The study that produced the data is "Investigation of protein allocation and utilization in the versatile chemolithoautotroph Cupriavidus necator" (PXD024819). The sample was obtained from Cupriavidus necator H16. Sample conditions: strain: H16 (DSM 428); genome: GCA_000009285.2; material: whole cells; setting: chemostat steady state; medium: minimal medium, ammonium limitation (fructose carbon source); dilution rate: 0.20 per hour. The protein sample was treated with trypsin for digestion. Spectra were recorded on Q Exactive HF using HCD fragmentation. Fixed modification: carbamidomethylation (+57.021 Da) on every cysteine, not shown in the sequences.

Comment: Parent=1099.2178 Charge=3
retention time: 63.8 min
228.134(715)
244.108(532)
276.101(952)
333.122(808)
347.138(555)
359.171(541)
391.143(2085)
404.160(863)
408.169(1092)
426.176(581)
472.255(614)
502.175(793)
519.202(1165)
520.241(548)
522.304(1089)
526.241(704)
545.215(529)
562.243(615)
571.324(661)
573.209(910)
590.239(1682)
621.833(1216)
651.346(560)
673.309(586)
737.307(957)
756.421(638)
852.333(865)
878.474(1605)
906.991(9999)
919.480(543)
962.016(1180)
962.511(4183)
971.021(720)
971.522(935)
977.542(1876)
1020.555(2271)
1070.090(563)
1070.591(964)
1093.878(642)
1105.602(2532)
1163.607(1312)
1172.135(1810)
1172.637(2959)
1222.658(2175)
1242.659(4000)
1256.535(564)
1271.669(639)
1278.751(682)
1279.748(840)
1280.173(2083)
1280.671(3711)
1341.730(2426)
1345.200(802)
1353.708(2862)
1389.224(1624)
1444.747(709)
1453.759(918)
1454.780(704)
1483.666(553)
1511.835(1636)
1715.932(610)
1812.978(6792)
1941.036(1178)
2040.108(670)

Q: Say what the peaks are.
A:
| m/z | ion |
|---|---|
| 522.304 | y4 |
| 651.346 | y5 |
| 878.474 | y7 |
| 977.542 | y8 |
| 1105.602 | y9 |
| 1242.659 | y10 |
| 621.833 | y10^2+ |
| 1341.730 | y11 |
| 1511.835 | y13 |
| 756.421 | y13^2+ |
| 1715.932 | y15 |
| 1812.978 | y16 |
| 906.991 | y16^2+ |
| 1941.036 | y17 |
| 971.021 | y17^2+ |
| 2040.108 | y18 |
| 1020.555 | y18^2+ |
| 1070.090 | y19^2+ |
| 1172.135 | y21^2+ |
| 1222.658 | y22^2+ |
| 1280.173 | y23^2+ |
| 1353.708 | y24^2+ |
| 1389.224 | y25^2+ |
| 244.108 | b2 |
| 391.143 | b3 |
| 519.202 | b4 |
| 590.239 | b5 |
| 737.307 | b6 |
| 852.333 | b7 |
| 1256.535 | b11 |
| 1483.666 | b13 |
| 962.016 | y17-H2O^2+ |
| 962.511 | y17-NH3^2+ |
| 1271.669 | y23-NH3^2+ |
| 1345.200 | y24-NH3^2+ |
| 1444.747 | y26-NH3^2+ |
| 502.175 | b4-NH3 |
| 526.241 | b5-CH4SO |
| 573.209 | b5-NH3 |
| 673.309 | b6-CH4SO |
| 562.243 | a5 |
| 228.134 | int VQ |
| 276.101 | int M[Oxidation]Q |
| 333.122 | int GM[Oxidation]Q |
| 347.138 | int M[Oxidation]QA |
| 359.171 | int PGFG |
| 404.160 | int GM[Oxidation]QA |
| 472.255 | int PGFGI |
| 520.241 | int NLEY |
| 571.324 | int PGFGIV |
| 971.522 | y17^2+ iso1 |
| 1070.591 | y19^2+ iso1 |
| 1172.637 | y21^2+ iso1 |
| 1280.671 | y23^2+ iso1 |

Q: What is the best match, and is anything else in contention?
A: WGM[Oxidation]QAFDTFGVVQPGFGIVHQVNLEYLAR
ID confidence: firm

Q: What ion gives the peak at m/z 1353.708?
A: The m/z 1353.708 peak is y24^2+, meaning the last 24 residues (FDTFGVVQPGFGIVHQVNLEYLAR), charge 2+.